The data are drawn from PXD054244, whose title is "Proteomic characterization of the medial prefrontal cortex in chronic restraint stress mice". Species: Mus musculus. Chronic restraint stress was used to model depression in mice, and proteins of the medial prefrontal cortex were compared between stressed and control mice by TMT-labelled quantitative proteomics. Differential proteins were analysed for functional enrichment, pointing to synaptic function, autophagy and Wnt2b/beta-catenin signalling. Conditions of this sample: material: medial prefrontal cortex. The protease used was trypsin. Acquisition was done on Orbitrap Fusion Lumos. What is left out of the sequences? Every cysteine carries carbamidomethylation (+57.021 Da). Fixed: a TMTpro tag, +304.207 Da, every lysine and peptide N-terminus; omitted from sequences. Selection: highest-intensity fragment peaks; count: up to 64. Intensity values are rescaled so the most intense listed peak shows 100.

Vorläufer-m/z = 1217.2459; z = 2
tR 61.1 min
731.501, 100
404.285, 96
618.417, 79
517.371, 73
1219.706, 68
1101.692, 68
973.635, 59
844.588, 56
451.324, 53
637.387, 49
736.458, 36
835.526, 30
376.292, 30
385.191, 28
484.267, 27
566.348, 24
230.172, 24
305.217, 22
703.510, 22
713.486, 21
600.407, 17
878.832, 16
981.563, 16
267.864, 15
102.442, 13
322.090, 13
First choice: VLTILEQIPGMVVVADK
Confidence: 0.99
Close rivals: -
Mods: only the fixed ones; Theoretical neutral mass: 2432.4573 Da; Mass error: +8.2 ppm; Explained intensity: 88%; Observed mass: 2432.477 Da
Peak labels:
- y1, 451.324
- y2, 566.348
- y3, 637.387
- y4, 736.458
- y5, 835.526
- y9, 1219.706
- b1, 404.285
- b2, 517.371
- b3, 618.417
- b4, 731.501
- b5, 844.588
- b6, 973.635
- b7, 1101.692
- b3-H2O, 600.407
- b4-H2O, 713.486
- a1, 376.292
- a4, 703.510
- int. PGMV, 385.191
- tag ion, 305.217